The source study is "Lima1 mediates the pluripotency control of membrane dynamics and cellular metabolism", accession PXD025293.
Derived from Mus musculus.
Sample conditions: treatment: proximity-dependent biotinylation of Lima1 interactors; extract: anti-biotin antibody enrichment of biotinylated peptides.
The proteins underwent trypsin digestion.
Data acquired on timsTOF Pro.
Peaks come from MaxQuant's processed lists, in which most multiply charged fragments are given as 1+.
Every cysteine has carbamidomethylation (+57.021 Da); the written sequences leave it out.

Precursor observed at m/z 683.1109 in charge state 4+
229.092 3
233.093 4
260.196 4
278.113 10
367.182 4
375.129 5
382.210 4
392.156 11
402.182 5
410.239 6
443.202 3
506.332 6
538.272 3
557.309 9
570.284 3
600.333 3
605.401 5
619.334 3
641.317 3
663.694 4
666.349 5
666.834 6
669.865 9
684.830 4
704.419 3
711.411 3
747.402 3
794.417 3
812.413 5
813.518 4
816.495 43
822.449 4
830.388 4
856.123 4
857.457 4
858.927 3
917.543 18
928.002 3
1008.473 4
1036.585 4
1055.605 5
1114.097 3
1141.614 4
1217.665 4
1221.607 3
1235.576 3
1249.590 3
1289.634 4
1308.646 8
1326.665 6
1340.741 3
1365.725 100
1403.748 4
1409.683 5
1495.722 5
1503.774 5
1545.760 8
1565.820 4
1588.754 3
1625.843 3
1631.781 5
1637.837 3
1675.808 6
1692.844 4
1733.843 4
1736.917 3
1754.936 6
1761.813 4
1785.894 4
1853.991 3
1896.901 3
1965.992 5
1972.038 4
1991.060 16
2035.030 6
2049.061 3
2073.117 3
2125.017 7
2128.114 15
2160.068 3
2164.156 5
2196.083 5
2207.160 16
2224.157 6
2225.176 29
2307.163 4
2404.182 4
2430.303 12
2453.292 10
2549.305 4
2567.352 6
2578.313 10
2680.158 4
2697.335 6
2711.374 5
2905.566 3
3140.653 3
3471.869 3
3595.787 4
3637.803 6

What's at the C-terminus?
K, that is, lysine.

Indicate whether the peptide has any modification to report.
No, there is none to report.

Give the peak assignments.
y2 (260.196), y4 (506.332), y5 (605.401), y7 (816.495), y8 (917.543), y10 (1217.665), y11 (1403.748), y14 (1754.936), y15 (1853.991), y16 (1991.060), y17 (2128.114), y18 (2225.176), y21^3 (856.123), b2 (278.113), b3 (392.156), b11 (1326.665), b13 (1675.808), b17 (2125.017), y9-H2O (1036.585), y10-H2O^2 (600.333), y14-H2O (1736.917), y18-H2O (2207.160), y21-NH3 (2549.305), b3-NH3 (375.129), b11-H2O (1308.646), b12-NH3 (1495.722), b15-NH3 (1896.901), internal PNVV (410.239), internal HLTW (538.272), internal PNVVF (557.309)

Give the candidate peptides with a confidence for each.
YNNLPHHVHLTWYHTPNVVFIK
Confidence in the match: high, 99%
Alternative assignments: n/a

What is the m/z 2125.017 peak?
m/z 2125.017 represents b17, namely the first 17 residues (YNNLPHHVHLTWYHTPN), charge 1+.

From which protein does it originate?
Pre-mRNA-processing-splicing factor 8 (Prpf8, Q99PV0), residues 320 to 341.

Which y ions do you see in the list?
y2, y4, y5, y7, y8, y10, y11, y14, y15, y16, y17, y18 and y21.

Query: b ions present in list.
b2, b3, b11, b13 and b17.